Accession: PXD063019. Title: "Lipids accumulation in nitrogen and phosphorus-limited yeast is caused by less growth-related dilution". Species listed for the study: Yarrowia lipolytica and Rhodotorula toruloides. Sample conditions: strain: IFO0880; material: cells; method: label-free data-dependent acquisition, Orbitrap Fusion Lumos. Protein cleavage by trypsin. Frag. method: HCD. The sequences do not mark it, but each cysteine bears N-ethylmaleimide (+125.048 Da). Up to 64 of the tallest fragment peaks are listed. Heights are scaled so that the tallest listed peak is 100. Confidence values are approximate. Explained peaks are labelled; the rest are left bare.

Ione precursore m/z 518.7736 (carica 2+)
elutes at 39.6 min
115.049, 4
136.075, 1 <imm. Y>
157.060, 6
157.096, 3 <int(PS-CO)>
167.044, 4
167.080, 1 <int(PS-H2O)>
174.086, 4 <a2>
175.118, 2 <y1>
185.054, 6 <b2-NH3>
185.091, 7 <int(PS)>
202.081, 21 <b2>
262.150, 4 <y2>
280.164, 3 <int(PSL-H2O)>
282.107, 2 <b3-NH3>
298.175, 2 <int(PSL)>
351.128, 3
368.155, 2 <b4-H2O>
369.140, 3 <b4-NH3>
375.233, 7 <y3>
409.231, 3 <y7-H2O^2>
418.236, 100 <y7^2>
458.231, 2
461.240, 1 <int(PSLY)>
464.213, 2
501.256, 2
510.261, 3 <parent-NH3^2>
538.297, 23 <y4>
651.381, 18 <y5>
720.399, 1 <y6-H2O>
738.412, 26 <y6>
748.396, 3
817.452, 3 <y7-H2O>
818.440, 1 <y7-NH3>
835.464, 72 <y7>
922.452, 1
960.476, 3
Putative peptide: SNPSLYISR, almost certain
Modifications: none
Monoisotopic mass: 1035.5349 Da
Bond coverage: 7 of 8
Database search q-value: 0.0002
Measured neutral mass: 1035.533 Da